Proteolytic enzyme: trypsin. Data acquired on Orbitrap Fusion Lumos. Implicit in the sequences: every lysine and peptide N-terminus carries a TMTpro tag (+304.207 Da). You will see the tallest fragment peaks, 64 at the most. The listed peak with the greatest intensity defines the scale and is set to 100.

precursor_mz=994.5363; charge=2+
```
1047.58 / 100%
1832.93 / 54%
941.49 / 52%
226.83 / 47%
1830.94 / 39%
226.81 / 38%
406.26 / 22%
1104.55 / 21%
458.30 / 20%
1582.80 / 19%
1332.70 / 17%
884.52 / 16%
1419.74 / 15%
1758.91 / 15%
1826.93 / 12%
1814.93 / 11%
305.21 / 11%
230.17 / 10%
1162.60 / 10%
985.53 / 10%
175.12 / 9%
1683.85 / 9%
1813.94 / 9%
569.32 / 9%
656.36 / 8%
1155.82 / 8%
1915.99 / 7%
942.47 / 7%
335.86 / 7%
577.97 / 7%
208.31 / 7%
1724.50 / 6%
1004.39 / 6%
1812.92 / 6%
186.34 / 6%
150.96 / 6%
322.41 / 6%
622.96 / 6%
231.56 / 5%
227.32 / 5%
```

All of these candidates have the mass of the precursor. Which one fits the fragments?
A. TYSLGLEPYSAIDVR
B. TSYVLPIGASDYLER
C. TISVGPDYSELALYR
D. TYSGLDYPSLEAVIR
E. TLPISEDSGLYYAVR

Choice D (TYSGLDYPSLEAVIR). b and y ion matches: 9 for A, 6 for B, 4 for C, 14 for D and 4 for E.

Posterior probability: 99%
Labelled peaks: y1 at 175.12, y4 at 458.30, y8 at 884.52, y9 at 1047.58, y10 at 1162.60, y12 at 1332.70, y13 at 1419.74, y14 at 1582.80, b1 at 406.26, b2 at 569.32, b3 at 656.36, b6 at 941.49, b7 at 1104.55, b14 at 1813.94, parent-18(2+) at 985.53, tag ion at 305.21, b14 M+1 at 1814.93